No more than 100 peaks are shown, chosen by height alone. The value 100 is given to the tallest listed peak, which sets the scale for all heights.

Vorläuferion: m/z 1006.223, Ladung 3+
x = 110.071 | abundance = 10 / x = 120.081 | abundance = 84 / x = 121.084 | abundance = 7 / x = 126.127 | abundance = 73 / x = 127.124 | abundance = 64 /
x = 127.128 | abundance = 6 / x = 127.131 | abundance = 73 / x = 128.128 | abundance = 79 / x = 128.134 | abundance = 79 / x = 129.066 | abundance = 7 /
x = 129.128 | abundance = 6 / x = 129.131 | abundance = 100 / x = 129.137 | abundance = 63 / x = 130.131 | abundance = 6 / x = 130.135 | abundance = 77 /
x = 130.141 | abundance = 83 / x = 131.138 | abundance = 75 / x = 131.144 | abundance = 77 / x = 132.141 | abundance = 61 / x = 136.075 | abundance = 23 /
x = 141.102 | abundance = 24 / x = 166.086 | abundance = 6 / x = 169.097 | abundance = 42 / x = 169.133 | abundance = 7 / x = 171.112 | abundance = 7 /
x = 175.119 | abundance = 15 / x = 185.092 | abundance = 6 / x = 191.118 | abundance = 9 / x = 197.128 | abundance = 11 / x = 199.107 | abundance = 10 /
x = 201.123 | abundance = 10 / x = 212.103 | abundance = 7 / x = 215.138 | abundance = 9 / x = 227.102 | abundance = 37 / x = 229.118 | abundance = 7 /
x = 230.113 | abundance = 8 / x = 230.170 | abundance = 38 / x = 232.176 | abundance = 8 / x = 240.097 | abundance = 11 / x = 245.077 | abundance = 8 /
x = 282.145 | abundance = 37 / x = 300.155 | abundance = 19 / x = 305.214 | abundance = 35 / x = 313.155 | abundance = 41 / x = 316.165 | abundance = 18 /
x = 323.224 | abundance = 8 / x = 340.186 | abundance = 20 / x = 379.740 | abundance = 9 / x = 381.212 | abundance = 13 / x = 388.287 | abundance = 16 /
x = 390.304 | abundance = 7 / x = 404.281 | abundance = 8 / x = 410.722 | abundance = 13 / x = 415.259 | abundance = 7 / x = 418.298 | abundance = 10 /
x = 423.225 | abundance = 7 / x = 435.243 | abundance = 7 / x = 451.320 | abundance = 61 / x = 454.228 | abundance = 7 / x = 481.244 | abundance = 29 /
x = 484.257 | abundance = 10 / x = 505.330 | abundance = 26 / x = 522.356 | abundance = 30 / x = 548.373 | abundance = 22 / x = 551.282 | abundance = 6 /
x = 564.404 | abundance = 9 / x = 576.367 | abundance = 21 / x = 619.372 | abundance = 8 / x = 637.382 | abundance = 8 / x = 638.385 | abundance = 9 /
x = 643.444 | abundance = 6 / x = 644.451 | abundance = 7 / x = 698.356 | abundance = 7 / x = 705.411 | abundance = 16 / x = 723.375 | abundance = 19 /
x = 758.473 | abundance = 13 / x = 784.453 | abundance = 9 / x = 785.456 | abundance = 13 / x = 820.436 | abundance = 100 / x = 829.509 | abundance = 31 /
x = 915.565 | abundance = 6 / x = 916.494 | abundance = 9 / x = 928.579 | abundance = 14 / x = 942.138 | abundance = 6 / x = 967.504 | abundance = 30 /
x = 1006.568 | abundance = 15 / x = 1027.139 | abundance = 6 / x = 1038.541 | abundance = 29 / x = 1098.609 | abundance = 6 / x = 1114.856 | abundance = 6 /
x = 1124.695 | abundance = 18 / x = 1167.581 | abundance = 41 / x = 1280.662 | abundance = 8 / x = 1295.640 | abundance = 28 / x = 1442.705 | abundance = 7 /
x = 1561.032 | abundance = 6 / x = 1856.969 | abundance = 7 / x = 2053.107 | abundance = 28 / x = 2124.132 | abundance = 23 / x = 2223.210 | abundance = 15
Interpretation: (+304.21)-SLAEDFAEQPIK(+304.21)DAVITVPAFF
Assignment confidence: firm
Chemical formula: C129[13C]14H220N26[15N]4O40
Bond coverage: 14 of 21
Species: Mus musculus
Peptide ends: one end was not made by the enzyme
Interpreted peaks: 120.081 imm(F), 121.084 imm(F) isotope, 126.127 reporter, 127.124 reporter, 127.128 reporter, 127.131 reporter, 128.128 reporter, 128.134 reporter, 129.128 reporter, 129.131 reporter, 129.137 reporter, 130.131 reporter, 130.135 reporter, 130.141 reporter, 131.138 reporter, 131.144 reporter, 132.141 reporter, 166.086 y1, 305.214 cleaved tag, 313.155 y2, 316.165 PAF internal, 481.244 y4, 505.330 b2, 548.373 a3, 576.367 b3, 619.372 K(+304.21)DA internal, 643.444 PIK(+304.21) internal, 705.411 b4, 758.473 PIK(+304.21)D internal, 820.436 b5, 829.509 PIK(+304.21)DA internal, 928.579 PIK(+304.21)DAV internal, 967.504 b6, 1038.541 b7, 1167.581 b8, 1295.640 b9, 2053.107 b13, 2124.132 b14, 2223.210 b15

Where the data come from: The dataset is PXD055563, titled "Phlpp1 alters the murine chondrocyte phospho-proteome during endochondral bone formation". This sample is of Mus musculus origin. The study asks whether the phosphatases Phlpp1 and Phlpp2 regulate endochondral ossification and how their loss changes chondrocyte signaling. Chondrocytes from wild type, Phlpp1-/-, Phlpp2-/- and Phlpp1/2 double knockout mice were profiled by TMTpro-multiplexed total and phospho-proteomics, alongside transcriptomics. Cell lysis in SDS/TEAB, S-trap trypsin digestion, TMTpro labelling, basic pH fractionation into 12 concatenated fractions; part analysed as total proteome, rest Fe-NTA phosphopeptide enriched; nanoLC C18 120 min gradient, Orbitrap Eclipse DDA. Recorded for this sample: material: chondrocytes; extract: total protein (unenriched); fraction: 07. The proteins underwent trypsin digestion.